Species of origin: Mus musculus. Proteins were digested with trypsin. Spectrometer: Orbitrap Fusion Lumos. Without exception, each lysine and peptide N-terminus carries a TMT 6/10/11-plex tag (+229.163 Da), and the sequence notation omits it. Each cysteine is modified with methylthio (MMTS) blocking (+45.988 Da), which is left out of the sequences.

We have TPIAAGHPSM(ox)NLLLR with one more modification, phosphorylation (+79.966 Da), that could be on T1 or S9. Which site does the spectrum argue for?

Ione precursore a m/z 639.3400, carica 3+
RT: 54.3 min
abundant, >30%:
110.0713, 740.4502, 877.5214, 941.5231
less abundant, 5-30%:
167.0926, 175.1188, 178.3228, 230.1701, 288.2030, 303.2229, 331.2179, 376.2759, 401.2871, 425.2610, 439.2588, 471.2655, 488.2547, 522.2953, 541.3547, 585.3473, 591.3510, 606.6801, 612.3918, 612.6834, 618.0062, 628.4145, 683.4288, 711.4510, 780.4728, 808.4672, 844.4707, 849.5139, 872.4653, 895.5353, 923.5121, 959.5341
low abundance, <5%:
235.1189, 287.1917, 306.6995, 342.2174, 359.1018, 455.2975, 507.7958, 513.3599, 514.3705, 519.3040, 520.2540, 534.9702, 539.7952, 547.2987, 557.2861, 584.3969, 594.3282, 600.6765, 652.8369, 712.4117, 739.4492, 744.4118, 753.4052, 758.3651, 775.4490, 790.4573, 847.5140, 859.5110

The site is S9, and the peptide is written TPIAAGHPS(ph)M(ox)NLLLR. Compatible with b1 at 331.2179, b4 at 612.3918 and b6 at 740.4502: S9. Not compatible: T1.

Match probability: 99%
Matched peaks: 110.0713: Imm-H, 175.1188: y1, 230.1701: whole tag, 235.1189: int(HP), 288.2030: y2, 303.2229: a1, 331.2179: b1, 401.2871: y3, 439.2588: b7++, 471.2655: y8-H3PO4++, 488.2547: y8-CH4SO++, 513.3599: a3, 514.3705: y4, 520.2540: y8++, 522.2953: b9-H3PO4++, 539.7952: y9-H3PO4++, 541.3547: b3, 547.2987: int(PIAAGH), 584.3969: a4, 606.6801: prec-H3PO4+++, 612.3918: b4, 618.0062: prec-CH4SO+++, 628.4145: y5, 652.8369: b11-H3PO4++, 683.4288: b5, 711.4510: y6-CH4SO, 740.4502: b6, 744.4118: y14-H3PO4++, 758.3651: b12++, 775.4490: y6, 844.4707: y7-H3PO4, 941.5231: y8-H3PO4